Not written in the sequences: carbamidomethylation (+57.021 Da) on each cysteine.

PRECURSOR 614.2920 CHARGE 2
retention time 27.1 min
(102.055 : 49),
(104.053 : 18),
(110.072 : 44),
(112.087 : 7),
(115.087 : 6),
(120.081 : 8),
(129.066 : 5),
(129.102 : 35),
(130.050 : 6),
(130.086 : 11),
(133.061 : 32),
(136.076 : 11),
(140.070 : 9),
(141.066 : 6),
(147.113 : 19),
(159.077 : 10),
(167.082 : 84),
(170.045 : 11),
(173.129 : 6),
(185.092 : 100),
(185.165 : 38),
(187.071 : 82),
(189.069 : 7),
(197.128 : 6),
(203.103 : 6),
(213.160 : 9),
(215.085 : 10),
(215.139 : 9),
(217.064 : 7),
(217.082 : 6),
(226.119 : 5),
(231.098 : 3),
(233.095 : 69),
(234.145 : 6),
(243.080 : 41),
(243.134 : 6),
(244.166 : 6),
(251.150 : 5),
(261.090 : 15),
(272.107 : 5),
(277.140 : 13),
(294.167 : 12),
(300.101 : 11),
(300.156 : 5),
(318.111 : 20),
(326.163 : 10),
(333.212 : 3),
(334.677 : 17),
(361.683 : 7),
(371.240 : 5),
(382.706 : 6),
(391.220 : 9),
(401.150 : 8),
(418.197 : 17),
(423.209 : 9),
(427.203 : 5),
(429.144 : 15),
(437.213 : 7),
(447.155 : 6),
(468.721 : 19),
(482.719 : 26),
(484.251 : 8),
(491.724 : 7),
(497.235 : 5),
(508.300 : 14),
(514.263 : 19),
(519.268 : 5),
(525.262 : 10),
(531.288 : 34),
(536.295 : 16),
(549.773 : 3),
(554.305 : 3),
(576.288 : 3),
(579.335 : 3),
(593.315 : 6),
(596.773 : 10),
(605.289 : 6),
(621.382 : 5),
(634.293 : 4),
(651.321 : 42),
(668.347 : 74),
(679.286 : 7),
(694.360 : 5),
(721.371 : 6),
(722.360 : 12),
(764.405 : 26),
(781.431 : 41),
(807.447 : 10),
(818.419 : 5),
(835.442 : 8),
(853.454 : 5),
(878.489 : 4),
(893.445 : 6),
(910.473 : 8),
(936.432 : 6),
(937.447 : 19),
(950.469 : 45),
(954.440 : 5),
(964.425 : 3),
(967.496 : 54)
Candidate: EMGEIHRELN
Conf.: 0.99
Molecular formula: C50H82N16O18S | Intensity explained: 60% | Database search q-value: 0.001 | Specificity: one end was not made by the enzyme
Fragment matches: y1 at 133.061, y4 at 531.288, y5 at 668.347, y5 2+ at 334.677, y6 at 781.431, y6 2+ at 391.220, y7 at 910.473, y8 at 967.496, y8 2+ at 484.251, y9 2+ at 549.773, b2 at 261.090, b3 at 318.111, b4 at 447.155, b7 2+ at 427.203, b8 2+ at 491.724, y4-NH3 at 514.263, y5-NH3 at 651.321, y5-NH3 2+ at 326.163, y6-NH3 at 764.405, y6-NH3 2+ at 382.706, y7-NH3 at 893.445, y8-NH3 at 950.469, b2-H2O at 243.080, b3-H2O at 300.101, b4-H2O at 429.144, b6-H2O at 679.286, b7-H2O 2+ at 418.197, b8-H2O at 964.425, b8-H2O 2+ at 482.719, a1 at 102.055, a2 at 233.095, parent-H2O 2+ at 605.289, internal GE-CO at 159.077, internal GE at 187.071, internal MG at 189.069, internal EI-CO at 215.139, internal EI at 243.134, internal IH at 251.150, internal HR at 294.167, internal GEI at 300.156, internal HRE at 423.209, internal GEIH at 437.213, internal EIHR at 536.295, imm M at 104.053, imm H at 110.072, imm R-NH3 at 112.087

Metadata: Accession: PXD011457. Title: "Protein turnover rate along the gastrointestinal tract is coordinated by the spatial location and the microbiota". The biological material was derived from Mus musculus. Sample conditions: fraction: SAX fraction pH 11. Protease used: trypsin. Fragmentation: HCD.